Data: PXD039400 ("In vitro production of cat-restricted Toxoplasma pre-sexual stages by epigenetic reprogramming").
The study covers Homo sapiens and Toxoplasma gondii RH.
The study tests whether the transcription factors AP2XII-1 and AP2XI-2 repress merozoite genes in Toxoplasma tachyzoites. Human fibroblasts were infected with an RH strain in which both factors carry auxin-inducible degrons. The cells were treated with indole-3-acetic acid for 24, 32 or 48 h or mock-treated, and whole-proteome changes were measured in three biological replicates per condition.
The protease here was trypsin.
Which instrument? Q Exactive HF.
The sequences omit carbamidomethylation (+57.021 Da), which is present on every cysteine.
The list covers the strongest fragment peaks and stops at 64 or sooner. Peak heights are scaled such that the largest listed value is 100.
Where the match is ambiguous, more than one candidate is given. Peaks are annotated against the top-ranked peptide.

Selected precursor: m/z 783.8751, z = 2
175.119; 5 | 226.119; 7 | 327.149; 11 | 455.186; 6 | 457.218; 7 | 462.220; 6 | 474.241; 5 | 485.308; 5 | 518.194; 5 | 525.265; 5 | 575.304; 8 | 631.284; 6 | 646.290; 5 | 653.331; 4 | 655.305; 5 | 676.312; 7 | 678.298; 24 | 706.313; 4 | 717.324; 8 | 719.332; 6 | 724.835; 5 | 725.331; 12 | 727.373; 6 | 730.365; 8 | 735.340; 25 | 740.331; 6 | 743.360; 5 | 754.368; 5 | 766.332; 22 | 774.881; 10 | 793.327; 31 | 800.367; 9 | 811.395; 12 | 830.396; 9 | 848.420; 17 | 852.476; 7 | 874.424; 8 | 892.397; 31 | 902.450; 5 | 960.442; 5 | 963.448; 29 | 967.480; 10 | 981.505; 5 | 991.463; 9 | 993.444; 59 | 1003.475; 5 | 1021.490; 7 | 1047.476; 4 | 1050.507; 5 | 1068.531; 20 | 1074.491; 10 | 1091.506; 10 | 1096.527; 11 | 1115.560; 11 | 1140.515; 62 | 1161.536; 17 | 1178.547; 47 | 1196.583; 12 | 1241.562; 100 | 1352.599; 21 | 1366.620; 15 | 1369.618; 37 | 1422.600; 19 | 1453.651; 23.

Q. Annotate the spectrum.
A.
mz,ion
462.220,y4
575.304,y5 +L
735.340,y6 +C
848.420,y7 +I
963.448,y8 +D
1091.506,y9 +Q
1178.547,y10 +S
1366.620,y12 +ST
1453.651,y13 +S
717.324,y6-H2O
518.194,internal CLED

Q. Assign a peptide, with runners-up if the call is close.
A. ISSTSQDICLEDKA
Estimated confidence: 0.99

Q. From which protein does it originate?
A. Putative transmembrane protein (BN1205_106220, B9PZ47, Toxoplasma gondii), residues 275 to 288.

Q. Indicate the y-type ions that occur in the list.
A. y4, y5, y6, y7, y8, y9, y10, y12 and y13.